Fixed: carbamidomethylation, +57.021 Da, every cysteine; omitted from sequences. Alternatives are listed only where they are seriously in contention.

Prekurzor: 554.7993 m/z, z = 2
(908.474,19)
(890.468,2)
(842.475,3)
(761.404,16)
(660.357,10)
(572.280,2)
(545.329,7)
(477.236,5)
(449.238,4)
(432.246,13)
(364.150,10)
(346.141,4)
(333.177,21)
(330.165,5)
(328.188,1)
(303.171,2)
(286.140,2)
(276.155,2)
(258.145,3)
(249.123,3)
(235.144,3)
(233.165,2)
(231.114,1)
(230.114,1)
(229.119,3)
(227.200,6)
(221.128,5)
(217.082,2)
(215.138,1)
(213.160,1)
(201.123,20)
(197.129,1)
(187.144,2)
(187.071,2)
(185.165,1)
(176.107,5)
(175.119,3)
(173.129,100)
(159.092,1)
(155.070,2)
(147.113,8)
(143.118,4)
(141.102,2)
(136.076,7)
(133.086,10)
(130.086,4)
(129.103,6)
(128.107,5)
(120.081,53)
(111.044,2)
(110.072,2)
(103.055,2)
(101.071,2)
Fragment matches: F immonium = 120.081, y1-H2O = 129.103, y1-NH3 = 130.086, y1 = 147.113, a2 = 173.129, internal LV-CO = 185.165, internal GE = 187.071, b2 = 201.123, internal LV = 213.160, internal TD = 217.082, internal FT-CO = 221.128, internal DL = 229.119, internal FT-H2O = 231.114, internal FT = 249.123, y2-H2O = 258.145, y2 = 276.155, internal VGE = 286.140, internal DLV = 328.188, internal TDL = 330.165, y3 = 333.177, internal FTD-H2O = 346.141, internal FTD = 364.150, y4 = 432.246, b4 = 449.238, internal LFTD = 477.236, y5 = 545.329, y6 = 660.357, y7 = 761.404, y8-H2O = 890.468, y8 = 908.474
Top candidate: SLFTDLVGEK - 0.99
Molecular formula: C50H81N11O17; Calculated monoisotopic mass: 1107.5812 Da; Mass error: +2.6 ppm; Share of listed intensity explained: 83%; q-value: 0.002; Protein's organism: Canis lupus; Measured neutral mass: 1107.584 Da

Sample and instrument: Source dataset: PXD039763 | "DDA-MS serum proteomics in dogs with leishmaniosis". This sample is of Canis lupus familiaris origin. Serum from healthy and Leishmania-infected dogs was pooled and processed by enrichment and fractionation to build a DDA spectral library for later SWATH-MS. Sample conditions: material: serum; extract: SCX elution 100 mM NH4HCO3. Protein digestion was performed with trypsin. Instrument = Q Exactive.